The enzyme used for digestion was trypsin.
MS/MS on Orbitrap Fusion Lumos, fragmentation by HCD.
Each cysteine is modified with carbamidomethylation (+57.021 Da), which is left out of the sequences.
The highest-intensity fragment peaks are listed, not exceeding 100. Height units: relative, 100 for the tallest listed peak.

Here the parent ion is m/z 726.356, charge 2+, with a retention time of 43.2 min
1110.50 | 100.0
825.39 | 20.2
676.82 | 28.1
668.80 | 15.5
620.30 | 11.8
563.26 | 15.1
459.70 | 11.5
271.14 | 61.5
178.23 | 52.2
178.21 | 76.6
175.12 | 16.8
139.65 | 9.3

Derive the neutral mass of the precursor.
The m/z less the proton mass (1.00728), all multiplied by 2, is 1450.697 Da.

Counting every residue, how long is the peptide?
Number of residues: 11.

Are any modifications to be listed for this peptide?
Yes, it has a diglycine remnant of ubiquitin on K2.

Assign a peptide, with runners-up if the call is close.
VK(gg)GNNVYCLDR
Confidence: 0.99

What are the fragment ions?
1110.50 y9; 676.82 y10(2+); 825.39 y6; 175.12 y1; 563.26 y4

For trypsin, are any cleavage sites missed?
The peptide contains none.

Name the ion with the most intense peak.
The ion at m/z 1110.50 is y9, corresponding to the last 9 residues (GNNVYCLDR), charge 1+.